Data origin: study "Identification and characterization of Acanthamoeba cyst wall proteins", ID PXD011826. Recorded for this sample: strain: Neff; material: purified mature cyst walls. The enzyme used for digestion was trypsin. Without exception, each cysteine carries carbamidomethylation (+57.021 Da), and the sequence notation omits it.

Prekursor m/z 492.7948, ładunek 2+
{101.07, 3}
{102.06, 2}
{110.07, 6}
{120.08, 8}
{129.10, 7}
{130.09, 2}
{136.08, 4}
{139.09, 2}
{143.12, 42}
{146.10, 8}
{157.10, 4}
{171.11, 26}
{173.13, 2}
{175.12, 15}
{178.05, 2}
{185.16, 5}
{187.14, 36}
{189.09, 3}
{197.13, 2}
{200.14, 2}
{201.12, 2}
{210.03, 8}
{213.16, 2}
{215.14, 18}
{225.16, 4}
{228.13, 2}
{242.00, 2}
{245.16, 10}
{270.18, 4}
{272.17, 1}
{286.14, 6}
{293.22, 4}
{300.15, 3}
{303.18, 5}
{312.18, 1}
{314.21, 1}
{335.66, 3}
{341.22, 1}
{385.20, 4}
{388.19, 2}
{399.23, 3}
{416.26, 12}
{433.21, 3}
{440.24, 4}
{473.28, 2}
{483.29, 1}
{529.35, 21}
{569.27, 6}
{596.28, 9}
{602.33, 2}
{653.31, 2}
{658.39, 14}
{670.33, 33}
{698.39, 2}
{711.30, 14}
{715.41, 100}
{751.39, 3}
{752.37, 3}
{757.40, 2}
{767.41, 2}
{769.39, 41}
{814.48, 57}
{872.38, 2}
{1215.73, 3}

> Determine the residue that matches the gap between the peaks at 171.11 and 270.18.
A gap of 99.07 fits valine (V), residue mass 99.07.

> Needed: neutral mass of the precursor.
Taking the proton mass 1.00728 off the m/z and then multiplying by 2 gives 983.575 Da.

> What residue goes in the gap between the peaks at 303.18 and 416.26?
The peaks are 113.08 apart, matching leucine or isoleucine (L/I) with residue mass 113.08.

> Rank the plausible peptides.
GIVGEIIQR
Assignment confidence: firm, 99%

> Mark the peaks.
y6 715.41
y7 814.48
a2 143.12
b2 171.11
y4 529.35
y1 175.12
y5 658.39
y3 416.26
int(VG-CO) 129.10
int(VGE) 286.14
int(IV-CO) 185.16
y2 303.18
int(VG) 157.10
b3 270.18
int(GEI) 300.15
imm Q 101.07
y3-NH3 399.23
int(IV) 213.16
imm E 102.06
y6-NH3 698.39

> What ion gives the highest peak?
m/z 715.41, ion y6, the last 6 residues (GEIIQR), charge 1+.

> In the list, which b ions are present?
b2 and b3.

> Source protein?
Nucleoside diphosphate kinase (ACA1_218640, L8GQE5), residues 101 to 109.